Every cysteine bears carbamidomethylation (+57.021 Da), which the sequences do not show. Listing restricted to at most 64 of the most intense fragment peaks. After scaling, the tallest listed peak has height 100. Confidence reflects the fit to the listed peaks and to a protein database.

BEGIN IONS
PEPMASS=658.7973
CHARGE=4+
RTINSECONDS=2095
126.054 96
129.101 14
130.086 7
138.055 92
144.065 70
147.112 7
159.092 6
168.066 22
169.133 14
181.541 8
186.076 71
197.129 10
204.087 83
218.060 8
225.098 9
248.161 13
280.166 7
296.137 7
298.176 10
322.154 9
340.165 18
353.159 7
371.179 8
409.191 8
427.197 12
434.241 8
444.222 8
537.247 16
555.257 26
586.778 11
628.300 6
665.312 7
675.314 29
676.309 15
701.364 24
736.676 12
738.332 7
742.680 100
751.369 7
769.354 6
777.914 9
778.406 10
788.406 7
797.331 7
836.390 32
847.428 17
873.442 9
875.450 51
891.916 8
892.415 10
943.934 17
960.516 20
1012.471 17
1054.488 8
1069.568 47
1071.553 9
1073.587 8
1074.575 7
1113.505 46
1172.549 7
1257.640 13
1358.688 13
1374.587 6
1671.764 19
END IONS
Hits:
  TTHSQPVTSDCHPLCAWTK plus O-linked sugar of composition HexNAc2 (+406.159 Da), site not determined: very likely
Peak labels: 147.112 [y1 +K]; 248.161 [y2 +T]; 434.241 [y3 +W]; 665.312 [y5 +CA]; 778.406 [y6 +L]; 875.450 [y7 +P]; 1172.549 [y9 +CH]; 586.778 [y9^2]; 1374.587 [y11 +SD]; 738.332 [y12^2 +T]; 1671.764 [y14 +PV]; 836.390 [y14^2]; 943.934 [y16^2 +SQ]; 1012.471 [y17^2 +H]; 675.314 [y17^3]; 340.165 [b3 +TTH]; 427.197 [b4 +S]; 555.257 [b5 +Q]; 751.369 [b7 +PV]; 1054.488 [b10 +TSD]; 129.101 [y1-H2O]; 130.086 [y1-NH3]; 891.916 [y15-NH3^2]; 322.154 [b3-H2O]; 537.247 [b5-H2O]; 138.055 [oxonium HexNAc fragment]; 144.065 [oxonium HexNAc fragment]; 168.066 [oxonium HexNAc-2H2O]; 186.076 [oxonium HexNAc-H2O]; 204.087 [oxonium HexNAc]; 742.680 [Y0^3]; 1113.505 [Y0^2]; 169.133 [int PV-CO]; 197.129 [int PV]; 225.098 [int HS]; 280.166 [int PVT-H2O]; 298.176 [int PVT]; 353.159 [int HSQ]; 371.179 [int PLC]; 628.300 [int PLCAW]; 159.092 [imm W]; 892.415 [y15-NH3^2 isotope]

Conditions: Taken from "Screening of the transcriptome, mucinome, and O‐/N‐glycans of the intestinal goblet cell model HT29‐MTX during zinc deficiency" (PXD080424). The sample material stems from Homo sapiens. Proteolysis was carried out with trypsin. The spectra come from Orbitrap Eclipse, and fragmentation was by HCD.